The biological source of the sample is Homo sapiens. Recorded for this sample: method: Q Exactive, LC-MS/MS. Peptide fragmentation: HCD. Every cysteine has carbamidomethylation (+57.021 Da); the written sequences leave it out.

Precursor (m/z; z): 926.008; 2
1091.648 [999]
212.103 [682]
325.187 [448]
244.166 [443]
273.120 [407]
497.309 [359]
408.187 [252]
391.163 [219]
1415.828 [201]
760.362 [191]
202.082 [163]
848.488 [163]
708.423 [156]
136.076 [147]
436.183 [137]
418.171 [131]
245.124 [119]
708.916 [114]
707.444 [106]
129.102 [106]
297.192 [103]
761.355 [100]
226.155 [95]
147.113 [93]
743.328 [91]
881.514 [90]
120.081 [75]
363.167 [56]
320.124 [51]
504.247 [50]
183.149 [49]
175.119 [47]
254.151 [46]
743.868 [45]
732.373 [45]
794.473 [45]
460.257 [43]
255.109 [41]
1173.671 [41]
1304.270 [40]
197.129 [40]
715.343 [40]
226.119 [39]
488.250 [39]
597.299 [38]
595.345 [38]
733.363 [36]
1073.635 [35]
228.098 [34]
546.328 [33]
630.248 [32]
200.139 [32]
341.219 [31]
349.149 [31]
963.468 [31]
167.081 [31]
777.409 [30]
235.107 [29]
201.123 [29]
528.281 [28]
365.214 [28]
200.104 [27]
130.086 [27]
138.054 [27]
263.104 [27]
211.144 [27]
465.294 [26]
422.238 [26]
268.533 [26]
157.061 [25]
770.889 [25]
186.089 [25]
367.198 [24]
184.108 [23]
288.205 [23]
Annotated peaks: [(1091.648, "y11+"), (212.103, "int. PN"), (325.187, "int. PNI"), (244.166, "y2+"), (273.120, "b4+"), (497.309, "y5+"), (408.187, "a5+"), (1415.828, "y14+"), (760.362, "b8+"), (202.082, "b3+"), (708.423, "y14++"), (136.076, "immonium Y"), (436.183, "b5+"), (418.171, "b5-H2O+"), (245.124, "a4+"), (707.444, "y7+"), (129.102, "y1-H2O+"), (226.155, "y2-H2O+"), (147.113, "y1+"), (881.514, "y9+"), (183.149, "int. IP-CO"), (254.151, "int. PGV"), (732.373, "a8+"), (794.473, "y8+"), (255.109, "b4-H2O+"), (197.129, "int. VP"), (488.250, "int. YPNI"), (595.345, "int. PLSSPL"), (1073.635, "y11-H2O+"), (546.328, "y11++"), (630.248, "b7-NH3+"), (349.149, "int. GGAY"), (235.107, "int. AY"), (201.123, "int. LS"), (130.086, "y1-NH3+"), (211.144, "int. IP"), (422.238, "int. PNIP"), (186.089, "int. GGA"), (184.108, "int. PN-CO")]
Likeliest peptide: SGGAYPNIPLSSPLPGVPK, 0.99
Explained intensity: 76% | Residues the ladder does not order: S1-G3, P6-I8, P9-L10, P13-L14, P15-V17